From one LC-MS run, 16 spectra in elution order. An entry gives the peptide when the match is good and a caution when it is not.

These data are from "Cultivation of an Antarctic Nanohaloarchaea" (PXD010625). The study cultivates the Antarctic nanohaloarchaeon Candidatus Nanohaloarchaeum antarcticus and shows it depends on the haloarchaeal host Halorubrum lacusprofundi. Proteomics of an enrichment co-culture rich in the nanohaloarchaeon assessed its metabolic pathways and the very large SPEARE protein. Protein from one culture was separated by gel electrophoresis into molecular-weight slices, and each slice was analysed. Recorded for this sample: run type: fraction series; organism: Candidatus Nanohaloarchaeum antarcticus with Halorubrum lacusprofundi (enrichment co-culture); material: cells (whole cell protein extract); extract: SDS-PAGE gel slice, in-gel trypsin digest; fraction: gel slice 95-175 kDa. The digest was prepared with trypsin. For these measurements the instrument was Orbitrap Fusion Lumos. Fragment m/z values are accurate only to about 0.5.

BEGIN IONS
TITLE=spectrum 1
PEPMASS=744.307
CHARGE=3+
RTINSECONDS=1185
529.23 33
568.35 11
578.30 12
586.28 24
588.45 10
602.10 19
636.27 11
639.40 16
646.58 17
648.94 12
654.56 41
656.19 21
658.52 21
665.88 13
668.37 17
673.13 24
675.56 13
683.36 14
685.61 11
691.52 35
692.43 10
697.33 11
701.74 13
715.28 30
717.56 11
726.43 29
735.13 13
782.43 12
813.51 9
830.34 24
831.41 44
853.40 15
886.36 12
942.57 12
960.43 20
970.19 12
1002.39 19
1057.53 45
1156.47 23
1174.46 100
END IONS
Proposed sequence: ERGGADEN[+0.9840]GDGDPEGGAKGNAAGE (confidence 95%)
Fragment ions: 529.23 y12(2+), 568.35 b6-H2O, 586.28 b6, 636.27 b13(2+), 673.13 y15(2+), 697.33 b7-H2O, 715.28 b7, 830.34 b8, 831.41 y10, 886.36 b19(2+), 960.43 y11, 1002.39 b10, 1057.53 y12, 1156.47 b12-H2O, 1174.46 b12

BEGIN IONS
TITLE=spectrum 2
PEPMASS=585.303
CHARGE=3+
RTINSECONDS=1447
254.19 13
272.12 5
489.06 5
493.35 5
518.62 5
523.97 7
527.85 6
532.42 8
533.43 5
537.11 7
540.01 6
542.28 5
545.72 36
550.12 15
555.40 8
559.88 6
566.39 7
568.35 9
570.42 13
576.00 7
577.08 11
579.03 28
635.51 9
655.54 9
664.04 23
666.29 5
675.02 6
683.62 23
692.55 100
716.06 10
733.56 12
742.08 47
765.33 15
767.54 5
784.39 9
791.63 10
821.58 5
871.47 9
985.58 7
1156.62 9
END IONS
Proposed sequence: ATVVGGIGNNSTGAH[+57.0215]SVR (confidence 70%)
Fragment ions: 254.19 b3-H2O, 272.12 b3, 493.35 y9(2+), 550.12 y10(2+), 555.40 y4, 570.42 a7 or y11-NH3(2+), 579.03 y11(2+), 635.51 y12(2+), 655.54 b8, 664.04 y13(2+), 683.62 y14-H2O(2+) or y6, 692.55 y14(2+), 742.08 y15(2+), 767.54 y7-NH3, 784.39 y7, 791.63 y16(2+), 871.47 y8, 985.58 y9, 1156.62 y11

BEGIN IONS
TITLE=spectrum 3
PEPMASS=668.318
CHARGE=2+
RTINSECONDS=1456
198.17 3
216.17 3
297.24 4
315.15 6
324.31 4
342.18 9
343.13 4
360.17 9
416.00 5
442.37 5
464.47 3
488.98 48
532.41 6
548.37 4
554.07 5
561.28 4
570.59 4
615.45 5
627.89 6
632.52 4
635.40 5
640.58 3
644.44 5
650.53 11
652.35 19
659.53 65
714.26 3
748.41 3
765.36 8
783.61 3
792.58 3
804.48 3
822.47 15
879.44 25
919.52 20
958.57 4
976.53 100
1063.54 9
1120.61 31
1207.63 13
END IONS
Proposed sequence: QSGSPGGLYE[+57.0215]QR (confidence 65%)
Fragment ions: 198.17 b2-H2O, 216.17 b2, 342.18 b4-H2O, 360.17 b4, 488.98 y8(2+), 532.41 y9(2+), 635.40 y4-NH3, 652.35 y4, 659.53 p-H2O(2+), 748.41 y5-NH3, 765.36 y5, 804.48 y6-H2O, 822.47 y6, 879.44 y7, 958.57 y8-H2O, 976.53 y8, 1063.54 y9, 1120.61 y10, 1207.63 y11

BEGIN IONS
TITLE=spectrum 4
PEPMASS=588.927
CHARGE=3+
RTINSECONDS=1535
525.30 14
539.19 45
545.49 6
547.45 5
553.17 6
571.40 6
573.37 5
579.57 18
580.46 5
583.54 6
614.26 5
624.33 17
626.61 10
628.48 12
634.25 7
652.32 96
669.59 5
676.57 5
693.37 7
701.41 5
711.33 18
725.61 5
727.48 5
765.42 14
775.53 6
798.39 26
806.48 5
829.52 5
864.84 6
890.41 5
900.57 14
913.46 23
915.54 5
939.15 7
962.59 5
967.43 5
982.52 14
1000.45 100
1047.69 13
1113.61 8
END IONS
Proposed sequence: HDN[+0.9840]GNIISDSGEGYASK (confidence 60%); HDNGN[+0.9840]IISDSGEGYASK (confidence 25%)
Positional isomers that this scan does not fully resolve.
Fragment ions (first sequence): 525.30 y5, 539.19 b5, 624.33 a6, 634.25 b6-H2O, 652.32 b6, 693.37 y7-H2O, 711.33 y7, 765.42 b7, 798.39 y8, 913.46 y9, 967.43 b9, 1000.45 y10, 1113.61 y11

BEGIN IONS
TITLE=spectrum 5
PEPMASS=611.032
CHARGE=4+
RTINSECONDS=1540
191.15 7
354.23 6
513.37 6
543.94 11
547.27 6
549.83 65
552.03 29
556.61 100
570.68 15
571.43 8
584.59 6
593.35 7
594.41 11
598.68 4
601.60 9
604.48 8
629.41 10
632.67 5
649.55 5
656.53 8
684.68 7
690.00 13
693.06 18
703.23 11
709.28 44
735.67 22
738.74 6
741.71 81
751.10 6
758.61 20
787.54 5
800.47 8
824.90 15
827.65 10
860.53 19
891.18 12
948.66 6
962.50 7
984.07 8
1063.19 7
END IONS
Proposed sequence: AFPGTADGAHMSTGLEHDEQGRR picked at isotope +1 (confidence 99%)
Fragment ions: 191.15 a2, 552.03 y14(3+), 570.68 y9(2+), 594.41 y16(3+), 632.67 y17(3+), 649.55 y11(2+), 656.53 y18(3+), 690.00 y19(3+), 693.06 y12(2+), 709.28 y20(3+), 741.71 y21(3+), 758.61 y13(2+), 891.18 y16(2+), 948.66 y17(2+), 984.07 y18(2+), 1063.19 y20(2+)

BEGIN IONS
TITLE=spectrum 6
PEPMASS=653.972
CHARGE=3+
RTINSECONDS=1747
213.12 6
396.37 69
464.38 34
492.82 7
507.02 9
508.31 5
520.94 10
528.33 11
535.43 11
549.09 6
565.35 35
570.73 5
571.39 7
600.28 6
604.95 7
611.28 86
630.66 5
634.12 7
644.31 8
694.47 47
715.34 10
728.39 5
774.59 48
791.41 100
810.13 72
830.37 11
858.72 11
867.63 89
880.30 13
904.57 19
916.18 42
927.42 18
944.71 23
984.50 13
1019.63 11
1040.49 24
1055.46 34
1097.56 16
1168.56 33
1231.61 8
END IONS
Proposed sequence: AGPDAC[+57.0215]RPDDLPEGYGLR picked at isotope +1 (confidence 99%)
Fragment ions: 396.37 y7(2+), 508.31 y4, 528.33 b10(2+), 565.35 y5, 611.28 y16(3+), 694.47 y6 or y12(2+), 728.39 b7, 774.59 y13(2+), 791.41 y7, 810.13 y14(2+), 867.63 y15(2+), 904.57 y8, 916.18 y16(2+), 944.71 y17(2+), 1019.63 y9, 1055.46 b10, 1168.56 b11, 1231.61 y11

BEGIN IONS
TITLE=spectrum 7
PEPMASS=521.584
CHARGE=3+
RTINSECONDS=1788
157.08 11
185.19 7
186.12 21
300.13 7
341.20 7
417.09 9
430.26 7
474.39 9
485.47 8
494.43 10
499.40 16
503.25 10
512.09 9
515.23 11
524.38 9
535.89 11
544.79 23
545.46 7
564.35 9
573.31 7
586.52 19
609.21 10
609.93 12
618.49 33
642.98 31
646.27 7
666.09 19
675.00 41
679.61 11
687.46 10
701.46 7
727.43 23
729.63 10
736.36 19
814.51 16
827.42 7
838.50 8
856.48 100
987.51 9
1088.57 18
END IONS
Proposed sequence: NVIM[+15.9949]TGGHGNWFGR picked at isotope +1 (confidence 99%)
Fragment ions: 157.08 y1-H2O, 186.12 a2, 474.39 b4, 494.43 y9(2+), 499.40 b10(2+), 535.89 y10-H2O(2+), 544.79 y10(2+), 618.49 y11(2+), 666.09 b12(2+) or y12-H2O(2+), 675.00 y12(2+), 679.61 y5, 736.36 y6, 856.48 y7-NH3, 987.51 y9, 1088.57 y10

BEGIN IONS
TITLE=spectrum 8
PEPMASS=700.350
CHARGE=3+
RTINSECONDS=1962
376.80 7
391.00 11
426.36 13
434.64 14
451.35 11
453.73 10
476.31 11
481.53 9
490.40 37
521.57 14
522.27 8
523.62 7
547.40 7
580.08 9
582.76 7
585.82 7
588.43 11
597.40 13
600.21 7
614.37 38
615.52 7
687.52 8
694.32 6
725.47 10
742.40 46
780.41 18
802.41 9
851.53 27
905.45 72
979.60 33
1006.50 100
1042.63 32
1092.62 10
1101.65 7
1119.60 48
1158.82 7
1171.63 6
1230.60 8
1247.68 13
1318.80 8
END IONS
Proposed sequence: KEHSQGLAQLTYQYFER picked at isotope +1 (confidence 99%)
Fragment ions: 391.00 b7(2+), 426.36 b8(2+), 451.35 y3, 481.53 b9-H2O(2+), 490.40 b9(2+), 588.43 b11-H2O(2+), 597.40 b11(2+), 614.37 y4, 615.52 y4+i, 694.32 p-H2O(3+), 725.47 y5-NH3, 742.40 y5, 780.41 b7, 851.53 b8, 905.45 y6, 979.60 b9, 1006.50 y7, 1092.62 b10, 1101.65 y8-H2O, 1119.60 y8, 1230.60 y9-NH3, 1247.68 y9, 1318.80 y10

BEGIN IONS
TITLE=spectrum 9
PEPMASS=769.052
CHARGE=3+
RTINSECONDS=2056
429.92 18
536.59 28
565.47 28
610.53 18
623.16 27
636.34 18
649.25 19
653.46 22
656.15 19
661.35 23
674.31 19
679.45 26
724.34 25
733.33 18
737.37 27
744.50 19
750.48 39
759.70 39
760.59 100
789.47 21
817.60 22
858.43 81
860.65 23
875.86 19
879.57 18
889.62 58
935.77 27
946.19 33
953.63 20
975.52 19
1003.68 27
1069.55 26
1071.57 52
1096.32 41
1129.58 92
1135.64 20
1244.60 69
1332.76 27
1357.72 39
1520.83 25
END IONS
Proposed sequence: LGGADLGSLYLDGPGEDEEKLR picked at isotope +1 (confidence 99%)
Fragment ions: 565.47 y10(2+), 623.16 y11(2+), 653.46 b8-H2O, 674.31 y5, 679.45 y12(2+), 760.59 y13(2+), 789.47 y6, 817.60 y14(2+), 889.62 y16(2+), 946.19 y17(2+), 975.52 y8, 1003.68 y18(2+), 1096.32 y21(2+), 1129.58 y10, 1244.60 y11, 1357.72 y12, 1520.83 y13

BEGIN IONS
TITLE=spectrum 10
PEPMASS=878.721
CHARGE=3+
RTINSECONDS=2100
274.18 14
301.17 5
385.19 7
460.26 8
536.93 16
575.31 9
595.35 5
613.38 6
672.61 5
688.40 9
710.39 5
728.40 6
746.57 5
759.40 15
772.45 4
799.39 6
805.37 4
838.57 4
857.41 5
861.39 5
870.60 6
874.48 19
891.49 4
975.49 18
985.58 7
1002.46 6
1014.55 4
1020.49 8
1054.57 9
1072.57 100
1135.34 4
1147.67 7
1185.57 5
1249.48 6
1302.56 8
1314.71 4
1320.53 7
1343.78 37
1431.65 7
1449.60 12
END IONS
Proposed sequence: TGSGFYDYEN[+0.9840]GGAEIPTDAIDADVR (confidence 95%)
Fragment ions: 274.18 y2, 460.26 y4, 536.93 y10(2+), 575.31 y5, 595.35 b6-H2O, 613.38 b6, 688.40 y6, 710.39 b7-H2O, 728.40 b7, 759.40 y7, 857.41 y8-NH3, 874.48 y8, 891.49 b8, 975.49 y9, 1020.49 b9, 1054.57 y10-H2O, 1072.57 y10, 1135.34 b10, 1185.57 y11, 1249.48 b12, 1302.56 b13-H2O, 1314.71 y12, 1320.53 b13, 1431.65 b14-H2O, 1449.60 b14

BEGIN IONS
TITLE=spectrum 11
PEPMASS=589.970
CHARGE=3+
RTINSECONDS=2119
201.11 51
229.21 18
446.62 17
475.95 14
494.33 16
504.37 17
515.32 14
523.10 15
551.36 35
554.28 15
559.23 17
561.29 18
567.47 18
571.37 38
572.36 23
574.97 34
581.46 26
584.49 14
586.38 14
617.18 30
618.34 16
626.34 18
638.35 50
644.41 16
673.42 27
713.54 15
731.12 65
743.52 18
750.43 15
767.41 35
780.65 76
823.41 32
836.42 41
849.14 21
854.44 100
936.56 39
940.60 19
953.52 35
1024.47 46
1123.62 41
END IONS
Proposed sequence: DIGASTVVAVSESGFTAR picked at isotope +1 (confidence 99%)
Fragment ions: 201.11 a2, 229.21 b2, 494.33 y4, 551.36 y5, 626.34 b7-H2O, 638.35 y6, 644.41 b7, 743.52 b8, 750.43 y7-NH3, 767.41 y7, 836.42 y8-H2O, 854.44 y8, 953.52 y9, 1024.47 y10, 1123.62 y11

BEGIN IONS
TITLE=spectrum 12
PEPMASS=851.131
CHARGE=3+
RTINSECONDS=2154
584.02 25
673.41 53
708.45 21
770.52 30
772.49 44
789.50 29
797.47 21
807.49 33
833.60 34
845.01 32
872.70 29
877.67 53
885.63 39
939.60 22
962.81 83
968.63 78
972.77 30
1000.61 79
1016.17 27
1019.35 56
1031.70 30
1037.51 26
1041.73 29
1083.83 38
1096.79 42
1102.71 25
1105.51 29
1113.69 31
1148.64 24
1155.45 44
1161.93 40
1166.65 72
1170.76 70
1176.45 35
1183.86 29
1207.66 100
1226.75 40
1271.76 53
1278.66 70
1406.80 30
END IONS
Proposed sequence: IQVEHTVTEELTGIDIVKEQLR picked at isotope +1 (confidence 99%)
Fragment ions: 584.02 b10(2+), 673.41 y5, 708.45 b6, 770.52 y20(3+), 772.49 y6, 789.50 b7-H2O, 807.49 b7, 833.60 b15(2+), 845.01 p-H2O(3+), 872.70 y15(2+), 885.63 y7, 939.60 b17(2+), 972.77 y17(2+), 1000.61 y8, 1037.51 b9, 1105.51 y19(2+), 1113.69 y9, 1148.64 b10-H2O, 1155.45 y20(2+), 1166.65 b10, 1170.76 y10, 1271.76 y11

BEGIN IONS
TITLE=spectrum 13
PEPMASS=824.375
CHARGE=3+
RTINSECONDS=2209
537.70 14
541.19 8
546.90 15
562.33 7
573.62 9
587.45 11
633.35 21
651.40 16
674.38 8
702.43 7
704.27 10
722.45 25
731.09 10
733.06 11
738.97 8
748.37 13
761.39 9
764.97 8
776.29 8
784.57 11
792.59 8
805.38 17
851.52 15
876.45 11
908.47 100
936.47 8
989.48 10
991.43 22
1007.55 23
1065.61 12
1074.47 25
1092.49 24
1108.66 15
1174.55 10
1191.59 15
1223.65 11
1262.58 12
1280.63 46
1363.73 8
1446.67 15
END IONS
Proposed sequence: HNYFAN[+0.9840]GADTVGDTVGEAFELSR (confidence 95%)
Fragment ions: 546.90 b10(2+), 562.33 b4, 587.45 b11-H2O(2+), 633.35 b5, 651.40 y5, 722.45 y6, 733.06 b14(2+), 748.37 b6, 805.38 b7, 851.52 y7, 876.45 b8, 908.47 y8, 989.48 y9-H2O, 991.43 b9, 1007.55 y9, 1074.47 b10-H2O, 1092.49 b10, 1108.66 y10, 1174.55 b11-NH3, 1191.59 b11, 1223.65 y11, 1280.63 y12, 1363.73 b13, 1446.67 b14-H2O

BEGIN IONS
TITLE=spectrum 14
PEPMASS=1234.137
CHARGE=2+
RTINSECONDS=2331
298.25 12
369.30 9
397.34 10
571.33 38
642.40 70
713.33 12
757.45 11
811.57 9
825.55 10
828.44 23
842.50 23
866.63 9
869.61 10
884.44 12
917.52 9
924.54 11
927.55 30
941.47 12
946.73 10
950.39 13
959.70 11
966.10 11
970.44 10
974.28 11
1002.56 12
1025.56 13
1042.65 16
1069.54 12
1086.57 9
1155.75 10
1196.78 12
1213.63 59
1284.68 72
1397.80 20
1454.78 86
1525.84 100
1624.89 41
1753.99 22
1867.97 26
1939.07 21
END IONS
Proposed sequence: LLAVMANEVAGLAGNDVADAPAIDR picked at isotope +1 (confidence 99%)
Fragment ions: 298.25 b3, 369.30 a4, 397.34 b4, 571.33 y5, 642.40 y6, 713.33 b7, 757.45 y7, 825.55 b8-NH3, 828.44 y8, 842.50 b8, 924.54 b9-NH3, 927.55 y9, 941.47 b9, 970.44 y20(2+), 1025.56 y10-NH3, 1042.65 y10, 1069.54 b11, 1213.63 y12, 1284.68 y13, 1397.80 y14, 1454.78 y15, 1525.84 y16, 1624.89 y17, 1753.99 y18, 1867.97 y19, 1939.07 y20

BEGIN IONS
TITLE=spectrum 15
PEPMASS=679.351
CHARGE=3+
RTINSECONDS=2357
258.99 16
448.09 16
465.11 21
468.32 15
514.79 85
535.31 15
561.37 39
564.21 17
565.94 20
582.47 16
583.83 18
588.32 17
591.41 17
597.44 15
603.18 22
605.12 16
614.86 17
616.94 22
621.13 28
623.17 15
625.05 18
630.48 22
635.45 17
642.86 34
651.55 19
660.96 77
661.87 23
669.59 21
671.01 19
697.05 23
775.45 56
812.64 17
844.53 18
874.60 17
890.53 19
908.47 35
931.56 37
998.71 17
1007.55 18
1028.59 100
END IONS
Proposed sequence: VLM[+15.9949]QDFTGVPGVVDLAAMR picked at isotope +1 (confidence 99%)
Fragment ions: 514.79 y10(2+), 561.37 y5, 583.83 y12-H2O(2+), 642.86 y13(2+), 775.45 y7, 874.60 y8, 890.53 b8-H2O, 908.47 b8, 931.56 y9, 1007.55 b9, 1028.59 y10

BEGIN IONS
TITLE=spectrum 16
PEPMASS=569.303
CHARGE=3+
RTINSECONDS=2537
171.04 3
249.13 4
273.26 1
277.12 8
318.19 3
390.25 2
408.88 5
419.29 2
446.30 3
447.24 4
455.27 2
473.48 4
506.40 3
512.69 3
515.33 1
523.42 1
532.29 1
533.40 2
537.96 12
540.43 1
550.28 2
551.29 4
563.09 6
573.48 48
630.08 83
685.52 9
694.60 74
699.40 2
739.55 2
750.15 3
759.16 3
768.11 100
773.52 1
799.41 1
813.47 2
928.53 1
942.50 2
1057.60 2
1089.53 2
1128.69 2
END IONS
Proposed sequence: GLFELAEEVRDLASR picked at isotope +1 (confidence 99%)
Fragment ions: 171.04 b2, 318.19 b3, 408.88 y7(2+), 446.30 y4, 447.24 b4, 473.48 y8(2+), 537.96 y9(2+), 550.28 y14(3+), 563.09 p-H2O(3+), 573.48 y10(2+), 630.08 y11(2+), 685.52 y12-H2O(2+), 694.60 y12(2+), 768.11 y13(2+)